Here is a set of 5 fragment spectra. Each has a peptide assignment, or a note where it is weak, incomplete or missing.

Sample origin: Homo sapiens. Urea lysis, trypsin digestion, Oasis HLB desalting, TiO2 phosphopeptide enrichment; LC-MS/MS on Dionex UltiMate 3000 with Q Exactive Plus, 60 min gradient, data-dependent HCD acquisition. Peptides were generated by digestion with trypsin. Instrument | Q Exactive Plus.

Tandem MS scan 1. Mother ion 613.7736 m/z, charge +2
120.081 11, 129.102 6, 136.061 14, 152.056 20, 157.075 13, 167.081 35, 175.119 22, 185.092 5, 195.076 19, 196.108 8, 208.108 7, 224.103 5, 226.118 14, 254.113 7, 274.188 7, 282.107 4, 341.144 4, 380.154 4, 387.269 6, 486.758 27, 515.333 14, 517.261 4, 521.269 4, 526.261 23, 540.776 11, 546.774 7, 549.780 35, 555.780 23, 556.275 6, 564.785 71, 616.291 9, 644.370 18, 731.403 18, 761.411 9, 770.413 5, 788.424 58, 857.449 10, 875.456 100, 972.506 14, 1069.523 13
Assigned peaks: 175.119 y1+ +R, 274.188 y2+ +V, 387.269 y3+ +L, 515.333 y4+ +Q, 644.370 y5+ +E, 731.403 y6+ +S, 788.424 y7+ +G, 875.456 y8+ +S, 972.506 y9+ +P, 486.758 y9++, 770.413 y7-H2O+, 857.449 y8-H2O+, 521.269 y10-H3PO4++, 254.113 b3-H3PO4+, 341.144 b4-H3PO4+, 564.785 precursor-H3PO4++, 167.081 internal PS-H2O, 185.092 internal PS
Best match: SS[+79.9663]PSGSEQLVR - 98%
Mods: phosphorylation on S2; Matched intensity: 62%; Residues whose order the peaks leave open: S1-S2

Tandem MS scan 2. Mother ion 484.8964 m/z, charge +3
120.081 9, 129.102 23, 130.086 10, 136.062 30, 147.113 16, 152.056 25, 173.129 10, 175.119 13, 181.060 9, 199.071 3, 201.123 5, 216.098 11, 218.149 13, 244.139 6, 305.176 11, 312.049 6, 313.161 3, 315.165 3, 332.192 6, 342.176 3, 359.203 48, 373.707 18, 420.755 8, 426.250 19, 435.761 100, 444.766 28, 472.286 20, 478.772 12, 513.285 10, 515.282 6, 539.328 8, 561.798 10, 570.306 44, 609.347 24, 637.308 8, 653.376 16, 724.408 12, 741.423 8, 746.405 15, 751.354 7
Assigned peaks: 175.119 y1+ +R, 359.203 y3+ +PS, 472.286 y4+ +I, 609.347 y5+ +H, 305.176 y5++, 746.405 y6+ +H, 373.707 y6++, 478.772 y8++ +PI, 216.098 b2+ +SQ, 244.139 y2-H2O+, 342.176 y3-NH3+, 513.285 y9-H3PO4++, 570.306 y10-H3PO4++, 199.071 b2-NH3+
Best match: SQNS[+79.9663]PIHHIPSR - 99%
Mods: phosphorylation on S4; Matched intensity: 37%; Residues whose order the peaks leave open: S1-Q2, N3-S4, P5-I6, P10-S11

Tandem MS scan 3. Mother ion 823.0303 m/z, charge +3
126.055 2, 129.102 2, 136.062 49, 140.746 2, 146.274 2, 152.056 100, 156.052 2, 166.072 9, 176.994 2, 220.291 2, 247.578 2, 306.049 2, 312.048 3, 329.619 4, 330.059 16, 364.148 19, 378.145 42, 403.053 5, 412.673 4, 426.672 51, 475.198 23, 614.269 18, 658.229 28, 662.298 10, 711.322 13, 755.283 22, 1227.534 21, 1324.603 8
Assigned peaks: 1227.534 y11+, 614.269 y11++, 711.322 y13++ +PP, 658.229 b6+, 755.283 b7+ +P, 129.102 y1-H2O+
Best match: MGPDC[+57.0215]PPPPPPPPPNNNN[+0.9840]NNNSK - 10% / MGPDC[+57.0215]PPPPPPPPPNNNNN[+0.9840]NNSK - 10% / MGPDC[+57.0215]PPPPPPPPPNNN[+0.9840]NNNNSK - 10% / MGPDC[+57.0215]PPPPPPPPPNN[+0.9840]NNNNNSK - 10%

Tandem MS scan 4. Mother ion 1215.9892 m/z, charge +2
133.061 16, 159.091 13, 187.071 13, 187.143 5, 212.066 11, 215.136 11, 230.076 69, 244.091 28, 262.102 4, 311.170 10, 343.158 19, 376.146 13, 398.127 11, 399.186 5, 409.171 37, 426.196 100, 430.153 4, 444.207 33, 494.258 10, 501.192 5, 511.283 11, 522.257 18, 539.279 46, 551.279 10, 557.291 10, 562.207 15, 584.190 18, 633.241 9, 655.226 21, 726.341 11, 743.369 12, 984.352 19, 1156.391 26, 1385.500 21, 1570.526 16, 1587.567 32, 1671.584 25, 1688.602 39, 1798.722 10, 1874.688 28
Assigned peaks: 133.061 y1+ +N, 262.102 y2+ +E, 376.146 y4+ +GG, 562.207 y6+ +GE, 633.241 y7+ +A, 984.352 y10+ +E[+21.9819]AE, 1156.391 y12+ +GD, 1385.500 y14+ +TQ, 1587.567 y16+ +SD, 1688.602 y17+ +T, 1874.688 y18+ +W, 230.076 b2+ +DN, 343.158 b3+ +L, 444.207 b4+ +T, 557.291 b5+ +L, 743.369 b6+ +W, 1798.722 b16+, 244.091 y2-H2O+, 1570.526 y16-NH3+, 1671.584 y17-NH3+, 212.066 b2-H2O+, 426.196 b4-H2O+, 539.279 b5-H2O+, 726.341 b6-NH3+, 187.071 internal GE, 159.091 immonium W
Best match: DNLTLWTSDTQGDEAEAGEGGEN, carrying a sodium ion in place of a proton (+21.982 Da) at an undetermined site - 90%

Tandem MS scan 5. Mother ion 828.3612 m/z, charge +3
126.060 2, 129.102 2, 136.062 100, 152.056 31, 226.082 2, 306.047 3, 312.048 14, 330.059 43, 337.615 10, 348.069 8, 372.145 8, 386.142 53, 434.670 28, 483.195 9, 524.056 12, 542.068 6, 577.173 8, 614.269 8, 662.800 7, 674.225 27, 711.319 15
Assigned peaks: 614.269 y11++, 662.800 y12++ +P, 711.319 y13++ +P, 577.173 b5+, 674.225 b6+ +P, 129.102 y1-H2O+
Best match: M[+15.9949]GPDC[+57.0215]PPPPPPPPPNNNN[+0.9840]NNNSK - 10% / M[+15.9949]GPDC[+57.0215]PPPPPPPPPNNN[+0.9840]NNNNSK - 10% / M[+15.9949]GPDC[+57.0215]PPPPPPPPPNNNNN[+0.9840]NNSK - 10% / M[+15.9949]GPDC[+57.0215]PPPPPPPPPNNNNNN[+0.9840]NSK - 10%